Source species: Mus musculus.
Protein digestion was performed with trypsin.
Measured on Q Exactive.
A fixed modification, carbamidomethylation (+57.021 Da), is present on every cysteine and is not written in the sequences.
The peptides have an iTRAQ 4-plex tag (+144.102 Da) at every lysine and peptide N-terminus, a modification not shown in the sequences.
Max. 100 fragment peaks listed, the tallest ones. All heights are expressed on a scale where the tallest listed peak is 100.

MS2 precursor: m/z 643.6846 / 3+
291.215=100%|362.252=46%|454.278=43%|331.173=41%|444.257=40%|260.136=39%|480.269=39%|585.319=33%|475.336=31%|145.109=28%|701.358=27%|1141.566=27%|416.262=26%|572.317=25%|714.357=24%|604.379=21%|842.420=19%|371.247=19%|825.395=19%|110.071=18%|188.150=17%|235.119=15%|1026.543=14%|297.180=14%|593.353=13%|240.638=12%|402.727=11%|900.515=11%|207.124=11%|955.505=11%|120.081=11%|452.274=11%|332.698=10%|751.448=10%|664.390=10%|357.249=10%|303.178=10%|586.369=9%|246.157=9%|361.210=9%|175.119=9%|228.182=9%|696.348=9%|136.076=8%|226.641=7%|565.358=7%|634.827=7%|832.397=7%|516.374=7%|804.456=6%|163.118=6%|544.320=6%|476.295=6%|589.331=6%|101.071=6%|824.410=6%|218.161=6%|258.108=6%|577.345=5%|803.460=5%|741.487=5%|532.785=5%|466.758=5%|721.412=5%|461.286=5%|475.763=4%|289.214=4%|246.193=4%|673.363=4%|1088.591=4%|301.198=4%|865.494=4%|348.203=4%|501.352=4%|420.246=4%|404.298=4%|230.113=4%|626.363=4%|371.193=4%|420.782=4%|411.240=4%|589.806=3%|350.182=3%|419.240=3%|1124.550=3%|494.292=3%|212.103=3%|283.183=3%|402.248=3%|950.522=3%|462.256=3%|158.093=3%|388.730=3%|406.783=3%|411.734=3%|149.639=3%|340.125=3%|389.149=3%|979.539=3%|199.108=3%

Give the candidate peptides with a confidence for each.
TPHLAGTQNNFELAK
Reliability: 99%

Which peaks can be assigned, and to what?
- 291.215: y1+
- 362.252: y2+
- 475.336: y3+
- 604.379: y4+
- 751.448: y5+
- 865.494: y6+
- 979.539: y7+
- 246.157: b1+
- 480.269: b3+
- 240.638: b3++
- 593.353: b4+
- 297.180: b4++
- 664.390: b5+
- 332.698: b5++
- 721.412: b6+
- 361.210: b6++
- 411.734: b7++
- 950.522: b8+
- 475.763: b8++
- 532.785: b9++
- 589.806: b10++
- 586.369: y4-H2O+
- 462.256: b3-H2O+
- 804.456: b7-H2O+
- 402.727: b7-H2O++
- 466.758: b8-H2O++
- 218.161: a1+
- 452.274: a3+
- 565.358: a4+
- 212.103: internal AGT-H2O
- 230.113: internal AGT
- 348.203: internal PHL
- 419.240: internal PHLA
- 101.071: imm Q
- 110.071: imm H
- 120.081: imm F
- 145.109: cleaved tag

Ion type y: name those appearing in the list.
y1, y2, y3, y4, y5, y6 and y7.

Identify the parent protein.
Glutamate carboxypeptidase 2 (Folh1, O35409), residues 82 to 96.

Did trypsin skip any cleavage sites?
Missed cleavages: none.